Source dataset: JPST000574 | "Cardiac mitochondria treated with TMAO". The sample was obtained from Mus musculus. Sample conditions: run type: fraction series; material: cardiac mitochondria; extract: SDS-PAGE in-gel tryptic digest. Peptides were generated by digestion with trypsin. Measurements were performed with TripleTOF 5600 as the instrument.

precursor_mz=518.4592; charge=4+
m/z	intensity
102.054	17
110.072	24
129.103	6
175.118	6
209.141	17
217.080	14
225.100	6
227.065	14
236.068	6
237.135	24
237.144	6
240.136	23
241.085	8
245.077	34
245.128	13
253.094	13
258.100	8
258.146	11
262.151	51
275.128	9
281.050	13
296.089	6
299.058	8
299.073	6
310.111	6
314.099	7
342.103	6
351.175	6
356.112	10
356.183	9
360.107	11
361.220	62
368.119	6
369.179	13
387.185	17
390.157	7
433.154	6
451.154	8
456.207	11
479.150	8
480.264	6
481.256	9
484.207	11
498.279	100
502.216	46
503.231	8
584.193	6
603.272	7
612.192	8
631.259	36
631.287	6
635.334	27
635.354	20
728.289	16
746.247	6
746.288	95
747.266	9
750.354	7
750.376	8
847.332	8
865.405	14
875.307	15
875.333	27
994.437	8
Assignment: KEEDEDESDEDDHHVSR (very strong, 99%)
Modifications: none | Calculated monoisotopic mass: 2069.8046 Da | Error: +1.5 ppm | Share of listed intensity explained: 78% | Measured neutral mass: 2069.808 Da
Explained peaks: 102.054 immonium E, 110.072 immonium H, 175.118 y1, 209.141 internal HV-CO, 217.080 internal ES, 225.100 internal DH-CO, 227.065 internal ED-H2O, 237.135 internal HV, 240.136 b2-H2O, 245.077 internal ED, 245.128 y2-NH3, 253.094 internal DH, 258.146 b2, 262.151 y2, 275.128 internal HH, 360.107 internal DED, 361.220 y3, 368.119 internal DDH, 369.179 b3-H2O, 387.185 b3, 390.157 internal DHH, 480.264 y4-H2O, 481.256 y4-NH3, 484.207 b4-H2O, 498.279 y4, 502.216 b4, 603.272 a5, 631.259 b5, 635.334 y5, 728.289 b6-H2O, 746.288 b6, 750.354 y6, 847.332 a7, 865.405 y7, 875.333 b7, 994.437 y8